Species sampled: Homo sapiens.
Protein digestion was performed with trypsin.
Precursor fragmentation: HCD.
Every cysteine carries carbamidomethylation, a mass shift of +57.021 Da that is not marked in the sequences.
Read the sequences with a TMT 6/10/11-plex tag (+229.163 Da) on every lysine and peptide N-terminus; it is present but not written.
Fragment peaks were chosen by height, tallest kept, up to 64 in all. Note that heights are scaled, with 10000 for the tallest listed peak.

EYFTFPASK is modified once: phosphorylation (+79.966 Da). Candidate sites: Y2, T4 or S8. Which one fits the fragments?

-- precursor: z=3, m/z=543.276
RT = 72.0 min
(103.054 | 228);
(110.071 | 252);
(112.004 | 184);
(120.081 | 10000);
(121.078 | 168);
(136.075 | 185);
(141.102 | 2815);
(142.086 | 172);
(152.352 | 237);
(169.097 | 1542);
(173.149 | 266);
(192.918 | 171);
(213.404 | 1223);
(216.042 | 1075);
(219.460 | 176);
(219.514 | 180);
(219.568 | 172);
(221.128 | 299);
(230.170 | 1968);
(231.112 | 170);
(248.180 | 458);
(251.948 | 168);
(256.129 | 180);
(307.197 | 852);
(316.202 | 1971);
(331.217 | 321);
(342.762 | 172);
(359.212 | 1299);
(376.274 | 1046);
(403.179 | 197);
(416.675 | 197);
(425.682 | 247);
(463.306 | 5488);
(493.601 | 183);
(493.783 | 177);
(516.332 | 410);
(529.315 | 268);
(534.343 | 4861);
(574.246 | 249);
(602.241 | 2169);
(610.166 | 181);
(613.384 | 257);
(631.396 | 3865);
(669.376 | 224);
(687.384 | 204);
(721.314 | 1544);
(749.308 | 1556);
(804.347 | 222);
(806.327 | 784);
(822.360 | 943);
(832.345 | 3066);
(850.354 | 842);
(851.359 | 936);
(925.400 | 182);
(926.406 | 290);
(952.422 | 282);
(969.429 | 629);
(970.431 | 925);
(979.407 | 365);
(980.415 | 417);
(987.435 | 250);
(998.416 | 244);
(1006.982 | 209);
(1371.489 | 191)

The modification is located at Y2, i.e. EY[Phospho]FTFPASK. The assignment to Y2 agrees with b2 at 602.241 and b3 at 749.308, while the assignment to T4 does not. Looking at y2 at 463.306, y3 at 534.343 and y4 at 631.396, the match is with Y2, not with S8.

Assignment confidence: 0.99
Marked peaks:
* 120.08 = F immonium
* 136.08 = Y immonium
* 141.10 = PA-CO internal
* 169.10 = PA internal
* 216.04 = Y(ph) immonium
* 230.17 = whole tag
* 256.13 = PAS internal
* 307.20 = y4-H2O²⁺
* 316.20 = y4²⁺
* 331.22 = a1
* 359.21 = b1
* 376.27 = y1
* 463.31 = y2
* 516.33 = y3-H2O
* 534.34 = y3
* 574.25 = a2
* 602.24 = b2
* 613.38 = y4-H2O
* 631.40 = y4
* 721.31 = a3
* 749.31 = b3
* 822.36 = a4
* 832.35 = b4-H2O
* 850.35 = b4
* 979.41 = b5-H2O
* 980.42 = b5-H2O isotope